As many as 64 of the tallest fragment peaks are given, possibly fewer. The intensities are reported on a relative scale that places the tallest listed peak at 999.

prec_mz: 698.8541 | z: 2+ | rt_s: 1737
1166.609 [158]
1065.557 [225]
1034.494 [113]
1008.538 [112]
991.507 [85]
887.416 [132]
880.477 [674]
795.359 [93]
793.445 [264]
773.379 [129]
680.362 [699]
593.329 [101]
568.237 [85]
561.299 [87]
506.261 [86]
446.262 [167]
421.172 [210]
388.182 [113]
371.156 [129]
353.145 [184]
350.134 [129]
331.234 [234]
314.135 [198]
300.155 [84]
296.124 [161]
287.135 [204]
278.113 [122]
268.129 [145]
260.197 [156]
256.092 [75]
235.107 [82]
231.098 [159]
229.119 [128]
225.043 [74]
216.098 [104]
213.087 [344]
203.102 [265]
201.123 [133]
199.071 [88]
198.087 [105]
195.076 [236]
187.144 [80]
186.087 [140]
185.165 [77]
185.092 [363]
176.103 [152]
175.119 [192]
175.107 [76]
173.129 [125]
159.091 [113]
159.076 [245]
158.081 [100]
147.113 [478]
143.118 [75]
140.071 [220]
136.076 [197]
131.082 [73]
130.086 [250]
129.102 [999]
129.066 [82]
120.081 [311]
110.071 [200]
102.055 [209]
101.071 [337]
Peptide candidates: {"ETTGQSISFDAIK": "99%"}
Theoretical neutral mass: 1395.6882 Da
Mass error: +3.9 ppm
Matched intensity: 68%
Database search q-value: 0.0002
Protein match: DNA-directed RNA polymerase subunit beta' (rpoC, C7GG92)
Ions assigned: y1 (147.113), y2 (260.197), y3 (331.234), y4 (446.262), y5 (593.329), y6 (680.362), y7 (793.445), y8 (880.477), y9 (1008.538), y10 (1065.557), y11 (1166.609), b2 (231.098), y1-H2O (129.102), y1-NH3 (130.086), y9-NH3 (991.507), b2-H2O (213.087), b3-H2O (314.135), b4-H2O (371.156), a1 (102.055), a2 (203.102), internal TG-CO (131.082), internal TG (159.076), internal SI-CO (173.129), internal GQ (186.087), internal QS-H2O (198.087), internal SI (201.123), internal QS (216.098), internal SF (235.107), internal TGQ (287.135), internal DAI (300.155), internal SFD (350.134), internal TTGQ (388.182), internal SFDA (421.172), Q immonium (101.071), F immonium (120.081)

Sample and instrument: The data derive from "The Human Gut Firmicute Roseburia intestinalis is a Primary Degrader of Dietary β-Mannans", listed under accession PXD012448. Sampled organism(s): Roseburia intestinalis L1-82. Sample conditions: strain: L1-82; genome: PRJNA30005; medium: YCFA with 0.5% acetylated galactoglucomannan; time: mid-exponential phase. Digestion of the proteins employed trypsin. The mass spectrometer used was Q Exactive, with HCD as the fragmentation method.